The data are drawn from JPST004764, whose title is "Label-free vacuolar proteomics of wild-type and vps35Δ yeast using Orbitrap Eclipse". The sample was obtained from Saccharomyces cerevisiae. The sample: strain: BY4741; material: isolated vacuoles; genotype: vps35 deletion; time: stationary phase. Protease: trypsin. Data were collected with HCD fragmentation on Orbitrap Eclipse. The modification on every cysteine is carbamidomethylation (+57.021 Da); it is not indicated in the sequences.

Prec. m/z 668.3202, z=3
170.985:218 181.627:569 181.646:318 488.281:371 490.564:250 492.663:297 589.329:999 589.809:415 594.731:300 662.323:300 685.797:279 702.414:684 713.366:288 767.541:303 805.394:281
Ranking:
  M[Oxidation]TQSNHDKDDILTELAR, probable
Formula: C81H135N25O32S
Monoisotopic mass: 2001.9426 Da
Precursor error: -1.9 ppm
Protein match: Vacuolar protein sorting-associated protein 45 (VPS45, P38932)
Ions assigned:
488.281	y(4)
589.329	y(5)
702.414	y(6)
713.366	y(12) 2+
594.731	b(10) 2+
805.394	y(14)-NH3 2+
662.323	precursor-H2O 3+